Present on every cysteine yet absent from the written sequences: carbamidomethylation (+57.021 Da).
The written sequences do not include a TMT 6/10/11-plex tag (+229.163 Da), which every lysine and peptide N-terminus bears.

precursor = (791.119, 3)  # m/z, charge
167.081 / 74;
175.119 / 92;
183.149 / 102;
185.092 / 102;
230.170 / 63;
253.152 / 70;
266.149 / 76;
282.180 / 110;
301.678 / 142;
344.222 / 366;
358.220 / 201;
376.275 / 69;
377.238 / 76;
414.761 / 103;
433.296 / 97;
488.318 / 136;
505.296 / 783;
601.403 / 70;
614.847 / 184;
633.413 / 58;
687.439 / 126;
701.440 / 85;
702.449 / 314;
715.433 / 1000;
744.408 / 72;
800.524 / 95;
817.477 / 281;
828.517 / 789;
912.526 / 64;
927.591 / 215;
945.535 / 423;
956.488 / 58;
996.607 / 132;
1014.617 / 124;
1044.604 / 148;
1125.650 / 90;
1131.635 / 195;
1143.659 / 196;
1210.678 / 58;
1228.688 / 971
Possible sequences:
* FQPIIVSEPSVQDTISILR, 99%
Mods: only the fixed ones
Chemical formula: C105[13C]4H180N25[15N]O32
Intensity explained: 80%
Protein match: Putative heat shock protein (CTHT_0058070, G0SCQ6)
Protein's organism: Chaetomium thermophilum
Ion assignments:
167.08 int PS-H2O
175.12 y1
185.09 int PS
230.17 intact tag
377.24 b1
488.32 y4
505.30 b2
601.40 y5
614.85 y11^2+
687.44 a4
702.45 y6
715.43 b4
800.52 a5
817.48 y7
828.52 b5
927.59 b6
945.54 y8
996.61 b7-H2O
1014.62 b7
1044.60 y9
1125.65 b8-H2O
1131.64 y10
1143.66 b8
1210.68 y11-H2O
1228.69 y11

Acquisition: The material is from Thermochaetoides thermophila. Sample details: strain: CGMCC 3.17990; material: mycelium; medium: CCM medium; time: 3 days growth; temperature: 30, 50 and 55 °C mixed in one TMT set; fraction: 14. The protease used was trypsin. Note that the data were acquired on Q Exactive Plus with HCD fragmentation.